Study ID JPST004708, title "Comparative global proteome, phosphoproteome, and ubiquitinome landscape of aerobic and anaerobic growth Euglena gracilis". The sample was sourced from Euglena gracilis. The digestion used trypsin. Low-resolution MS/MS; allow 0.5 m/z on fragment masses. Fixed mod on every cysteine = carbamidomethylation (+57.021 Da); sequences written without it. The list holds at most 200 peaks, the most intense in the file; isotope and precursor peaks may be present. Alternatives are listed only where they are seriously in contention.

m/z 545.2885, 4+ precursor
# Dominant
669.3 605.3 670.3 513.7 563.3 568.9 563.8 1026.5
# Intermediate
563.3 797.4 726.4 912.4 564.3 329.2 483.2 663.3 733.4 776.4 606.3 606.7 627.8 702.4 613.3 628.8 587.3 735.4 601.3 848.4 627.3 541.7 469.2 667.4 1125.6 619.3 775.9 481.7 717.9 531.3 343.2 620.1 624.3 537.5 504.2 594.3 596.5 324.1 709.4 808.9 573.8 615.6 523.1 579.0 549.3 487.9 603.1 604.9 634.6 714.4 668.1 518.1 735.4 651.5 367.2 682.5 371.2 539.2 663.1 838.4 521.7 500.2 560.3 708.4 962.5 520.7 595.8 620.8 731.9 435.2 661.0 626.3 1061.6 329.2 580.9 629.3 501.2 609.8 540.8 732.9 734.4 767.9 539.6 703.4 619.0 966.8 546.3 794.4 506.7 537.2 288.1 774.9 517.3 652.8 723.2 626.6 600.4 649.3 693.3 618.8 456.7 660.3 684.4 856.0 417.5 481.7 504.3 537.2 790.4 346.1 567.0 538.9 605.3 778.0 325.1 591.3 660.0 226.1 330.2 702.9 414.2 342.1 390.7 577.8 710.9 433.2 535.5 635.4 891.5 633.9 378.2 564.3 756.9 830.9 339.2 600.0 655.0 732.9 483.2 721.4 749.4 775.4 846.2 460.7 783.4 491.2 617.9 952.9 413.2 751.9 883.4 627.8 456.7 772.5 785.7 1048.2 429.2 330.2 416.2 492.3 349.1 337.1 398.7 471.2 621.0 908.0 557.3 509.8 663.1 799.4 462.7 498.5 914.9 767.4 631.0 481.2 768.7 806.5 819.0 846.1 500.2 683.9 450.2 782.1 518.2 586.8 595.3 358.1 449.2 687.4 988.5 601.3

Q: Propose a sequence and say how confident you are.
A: YLSSIFTLQVNDKPHLM[+15.9949]R
Assignment confidence: 0.99
Also possible: none in contention

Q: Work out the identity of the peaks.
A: 669.3: y5; 605.3: y15^3; 670.3: y5+i; 513.7: y8^2; 563.3: y9^2; 1026.5: y8; 797.4: y6; 912.4: y7; 1125.6: y9; 435.2: y3